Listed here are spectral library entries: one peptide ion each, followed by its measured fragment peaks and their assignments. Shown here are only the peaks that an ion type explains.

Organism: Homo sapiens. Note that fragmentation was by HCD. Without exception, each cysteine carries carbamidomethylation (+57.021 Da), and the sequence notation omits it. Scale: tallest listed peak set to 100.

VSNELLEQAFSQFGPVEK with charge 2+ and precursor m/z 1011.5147
129.10 14% = y1-H2O / 147.11 14% = y1 / 202.08 22% = internal-SN / 244.09 37% = internal-NE / 258.14 26% = y2-H2O / 276.16 24% = y2 / 283.14 16% = b3-H2O / 301.15 13% = b3 / 331.12 45% = internal-SNE / 357.18 27% = internal-NEL /
402.20 16% = a4 / 430.19 47% = b4 / 444.21 48% = internal-SNEL / 472.28 59% = y4 / 529.30 100% = y5 / 543.28 18% = b5 / 676.37 72% = y6 / 787.40 14% = y7-NH3 / 891.46 45% = y8 / 1038.52 44% = y9 /
1109.56 44% = y10 / 1220.59 26% = y11-NH3 / 1237.62 18% = y11 / 1366.66 43% = y12 / 1479.74 39% = y13 / 1592.84 14% = y14
Assignment confidence: 99%

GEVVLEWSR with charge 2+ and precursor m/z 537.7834
159.08 12% = a2 / 171.15 10% = internal-VV-CO / 187.07 39% = b2 / 199.14 8% = internal-VV / 258.15 9% = a3 / 262.15 7% = y2 / 286.14 55% = b3 / 357.21 10% = a4 / 385.21 20% = b4 / 444.75 8% = y7²⁺ /
448.23 22% = y3 / 470.30 2% = a5 / 498.29 5% = b5 / 577.27 50% = y4 / 690.36 100% = y5 / 789.43 71% = y6 / 888.50 26% = y7
Assignment confidence: 99%

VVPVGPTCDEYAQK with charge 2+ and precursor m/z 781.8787
147.11 6% = y1 / 169.13 29% = internal-VP-CO / 171.15 13% = a2 / 197.13 18% = internal-VP / 199.14 9% = b2 / 254.15 11% = internal-PVG / 275.17 2% = y2 / 296.20 3% = b3 / 346.21 2% = y3 / 509.27 3% = y4 /
556.24 8% = y9²⁺ / 584.75 16% = y10²⁺ / 634.28 7% = y11²⁺ / 638.31 4% = y5 / 682.81 100% = y12²⁺ / 753.33 3% = y6 / 913.37 8% = y7 / 1014.42 3% = y8 / 1111.47 26% = y9 / 1168.49 64% = y10 /
1267.56 8% = y11 / 1364.61 17% = y12
Assignment confidence: 99%

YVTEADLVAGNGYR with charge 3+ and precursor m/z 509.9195
129.07 3% = internal-AG / 136.08 20% = imm. Y / 175.12 8% = y1 / 203.10 3% = internal-TE-CO / 231.10 11% = internal-TE / 235.14 18% = a2 / 263.14 8% = b2 / 302.13 4% = internal-TEA / 364.19 4% = b3 / 395.20 8% = y3 /
417.16 15% = internal-TEAD / 493.23 3% = b4 / 546.26 3% = b5-H2O / 549.24 8% = y5-NH3 / 564.27 3% = b5 / 566.27 60% = y5 / 620.28 6% = y6-NH3 / 637.31 100% = y6 / 661.28 5% = b6-H2O / 679.29 19% = b6 /
736.37 15% = y7 / 764.38 4% = a7 / 774.36 7% = b7-H2O / 792.38 9% = b7 / 1035.52 3% = y10
Assignment confidence: 99%